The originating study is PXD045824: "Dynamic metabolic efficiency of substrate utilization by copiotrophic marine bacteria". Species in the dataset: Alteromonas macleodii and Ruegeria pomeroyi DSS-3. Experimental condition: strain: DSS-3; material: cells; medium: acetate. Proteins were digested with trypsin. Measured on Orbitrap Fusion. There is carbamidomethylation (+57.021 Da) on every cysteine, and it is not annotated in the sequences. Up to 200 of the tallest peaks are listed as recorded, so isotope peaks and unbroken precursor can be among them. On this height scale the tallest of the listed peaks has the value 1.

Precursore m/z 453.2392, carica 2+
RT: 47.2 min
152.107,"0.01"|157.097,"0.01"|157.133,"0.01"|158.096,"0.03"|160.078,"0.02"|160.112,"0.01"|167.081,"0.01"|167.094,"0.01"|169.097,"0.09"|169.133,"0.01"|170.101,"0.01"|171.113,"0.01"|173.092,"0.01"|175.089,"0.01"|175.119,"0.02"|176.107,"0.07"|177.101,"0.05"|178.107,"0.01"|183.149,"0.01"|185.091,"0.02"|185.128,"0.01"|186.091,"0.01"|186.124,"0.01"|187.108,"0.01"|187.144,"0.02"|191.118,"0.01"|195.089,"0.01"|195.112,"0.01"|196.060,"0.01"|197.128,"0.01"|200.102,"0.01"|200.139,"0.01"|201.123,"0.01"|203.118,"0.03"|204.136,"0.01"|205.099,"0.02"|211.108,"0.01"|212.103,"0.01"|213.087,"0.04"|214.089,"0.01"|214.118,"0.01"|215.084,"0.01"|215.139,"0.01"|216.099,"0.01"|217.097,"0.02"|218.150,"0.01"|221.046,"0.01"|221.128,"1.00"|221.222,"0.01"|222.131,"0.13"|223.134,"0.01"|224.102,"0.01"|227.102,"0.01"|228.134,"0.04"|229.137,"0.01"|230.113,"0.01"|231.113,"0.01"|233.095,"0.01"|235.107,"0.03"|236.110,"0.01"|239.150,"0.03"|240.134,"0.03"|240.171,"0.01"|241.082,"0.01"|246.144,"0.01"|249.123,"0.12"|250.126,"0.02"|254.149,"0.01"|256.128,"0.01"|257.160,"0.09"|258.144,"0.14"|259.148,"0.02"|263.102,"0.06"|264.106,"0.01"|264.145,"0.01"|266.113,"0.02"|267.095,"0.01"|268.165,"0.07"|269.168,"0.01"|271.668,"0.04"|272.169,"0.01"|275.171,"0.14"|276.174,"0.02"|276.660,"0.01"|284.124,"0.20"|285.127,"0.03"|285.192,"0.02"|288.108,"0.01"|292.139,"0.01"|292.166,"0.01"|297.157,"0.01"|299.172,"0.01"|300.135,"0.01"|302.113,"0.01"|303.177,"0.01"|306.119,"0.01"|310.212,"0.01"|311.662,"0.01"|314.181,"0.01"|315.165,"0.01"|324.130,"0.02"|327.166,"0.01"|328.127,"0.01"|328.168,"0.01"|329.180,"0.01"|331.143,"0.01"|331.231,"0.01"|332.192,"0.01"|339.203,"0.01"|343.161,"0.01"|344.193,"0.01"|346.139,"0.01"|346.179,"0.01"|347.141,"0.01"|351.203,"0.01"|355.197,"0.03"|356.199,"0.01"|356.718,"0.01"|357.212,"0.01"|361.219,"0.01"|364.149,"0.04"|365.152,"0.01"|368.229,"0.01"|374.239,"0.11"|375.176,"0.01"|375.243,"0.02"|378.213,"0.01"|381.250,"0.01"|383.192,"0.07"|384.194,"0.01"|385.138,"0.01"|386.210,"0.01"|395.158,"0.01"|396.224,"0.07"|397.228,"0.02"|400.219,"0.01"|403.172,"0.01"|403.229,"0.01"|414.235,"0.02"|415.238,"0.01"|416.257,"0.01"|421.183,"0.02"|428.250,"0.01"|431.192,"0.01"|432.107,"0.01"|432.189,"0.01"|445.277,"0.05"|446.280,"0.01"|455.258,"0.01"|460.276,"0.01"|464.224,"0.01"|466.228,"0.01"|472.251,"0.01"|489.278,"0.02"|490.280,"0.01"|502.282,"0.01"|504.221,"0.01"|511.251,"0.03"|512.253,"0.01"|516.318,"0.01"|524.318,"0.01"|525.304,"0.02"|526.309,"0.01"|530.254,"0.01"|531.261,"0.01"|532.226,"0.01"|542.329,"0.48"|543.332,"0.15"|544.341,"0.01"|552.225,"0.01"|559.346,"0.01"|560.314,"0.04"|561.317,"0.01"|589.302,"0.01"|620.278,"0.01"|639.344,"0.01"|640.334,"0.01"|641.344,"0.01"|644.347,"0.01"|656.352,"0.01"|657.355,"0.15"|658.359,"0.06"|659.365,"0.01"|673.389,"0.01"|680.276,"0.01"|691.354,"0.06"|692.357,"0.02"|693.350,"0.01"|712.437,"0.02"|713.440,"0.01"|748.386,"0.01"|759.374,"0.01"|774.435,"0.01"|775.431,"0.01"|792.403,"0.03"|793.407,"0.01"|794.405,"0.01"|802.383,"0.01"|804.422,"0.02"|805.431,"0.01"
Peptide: TFDPAVQK (prob. 0.99)
PTMs: none
Formula: C41H64N10O13
Calculated monoisotopic mass: 904.4654 Da
Precursor error: -1.7 ppm
Explained intensity: 74%
Bonds covered: 6 of 7
Organism: Ruegeria pomeroyi
Assignments:
  169.097 internal PA
  170.101 internal PA 13C
  171.113 internal AV
  185.091 internal DP-CO
  200.139 internal VQ-CO
  213.087 internal DP
  214.089 internal DP 13C
  221.128 a2
  222.131 a2 13C
  223.134 a2 13C2
  228.134 internal VQ
  229.137 internal VQ 13C
  231.113 b2-H2O
  235.107 internal FD-CO
  236.110 internal FD-CO 13C
  249.123 b2
  250.126 b2 13C
  257.160 y2-H2O
  258.144 y2-NH3
  259.148 y2-NH3 13C
  263.102 internal FD
  264.106 internal FD 13C
  268.165 internal PAV
  269.168 internal PAV 13C
  271.668 y5^2+
  272.169 y5^2+ 13C
  275.171 y2
  276.174 y2 13C
  284.124 internal DPA
  285.127 internal DPA 13C
  299.172 internal AVQ
  329.180 y6^2+
  346.139 b3-H2O
  347.141 b3-H2O 13C
  357.212 y3-NH3
  364.149 b3
  365.152 b3 13C
  374.239 y3
  375.243 y3 13C
  383.192 internal DPAV
  384.194 internal DPAV 13C
  396.224 internal PAVQ
  397.228 internal PAVQ 13C
  428.250 y4-NH3
  431.192 internal FDPA
  445.277 y4
  446.280 y4 13C
  525.304 y5-NH3
  526.309 y5-NH3 13C
  542.329 y5
  543.332 y5 13C
  544.341 y5 13C2
  639.344 y6-H2O
  640.334 y6-NH3
  657.355 y6
  658.359 y6 13C
  659.365 y6 13C2
  804.422 y7
  805.431 y7 13C
Looks chimeric with: MTNVELAK (2+, m/z 453.24): y2 218.150, b2 233.095, y3 331.231, y4 460.276, y5 559.346, y6 673.389, b7 759.374, y7 774.435